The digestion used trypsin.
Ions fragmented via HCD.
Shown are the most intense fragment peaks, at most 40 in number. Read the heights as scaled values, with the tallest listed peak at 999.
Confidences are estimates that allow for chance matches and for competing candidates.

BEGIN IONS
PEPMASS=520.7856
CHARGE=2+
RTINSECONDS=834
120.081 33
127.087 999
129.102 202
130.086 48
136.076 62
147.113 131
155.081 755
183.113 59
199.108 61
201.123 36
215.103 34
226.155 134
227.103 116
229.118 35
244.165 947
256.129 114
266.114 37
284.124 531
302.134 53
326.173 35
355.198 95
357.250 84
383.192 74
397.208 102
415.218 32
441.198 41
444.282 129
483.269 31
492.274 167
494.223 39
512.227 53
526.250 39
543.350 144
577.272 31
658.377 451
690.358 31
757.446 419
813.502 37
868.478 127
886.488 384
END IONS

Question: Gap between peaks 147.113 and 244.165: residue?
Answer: A difference of 97.052 is observed; it matches proline (P), residue mass 97.053.

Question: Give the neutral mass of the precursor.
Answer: Taking the proton mass 1.00728 off the m/z and then multiplying by 2 gives 1039.557 Da.

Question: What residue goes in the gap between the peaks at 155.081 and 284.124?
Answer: A gap of 129.043 fits glutamate (E), residue mass 129.043.

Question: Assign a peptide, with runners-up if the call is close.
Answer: GPEVDVSLPK (0.99)

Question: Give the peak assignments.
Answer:
m/z 127.087: a2
m/z 244.165: y2
m/z 155.081: b2
m/z 284.124: b3
m/z 658.377: y6
m/z 757.446: y7
m/z 886.488: y8
m/z 129.102: y1-H2O
m/z 492.274: y9²⁺
m/z 543.350: y5
m/z 226.155: y2-H2O
m/z 147.113: y1
m/z 444.282: y4
m/z 868.478: y8-H2O
m/z 227.103: internal PE
m/z 256.129: a3
m/z 355.198: a4
m/z 357.250: y3
m/z 383.192: b4
m/z 199.108: internal PE-CO
m/z 183.113: internal SL-H2O
m/z 302.134: internal DVS
m/z 130.086: y1-NH3
m/z 441.198: internal PEVD
m/z 266.114: b3-H2O
m/z 201.123: internal SL
m/z 326.173: internal PEV
m/z 229.118: internal EV
m/z 215.103: internal VD
m/z 415.218: internal DVSL
m/z 483.269: y9-H2O²⁺

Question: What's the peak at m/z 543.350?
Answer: The signal at m/z 543.350 corresponds to y5, namely the last 5 residues (VSLPK), charge 1+.

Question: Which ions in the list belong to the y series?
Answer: y1, y2, y3, y4, y5, y6, y7, y8 and y9.

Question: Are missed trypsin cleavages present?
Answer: Zero.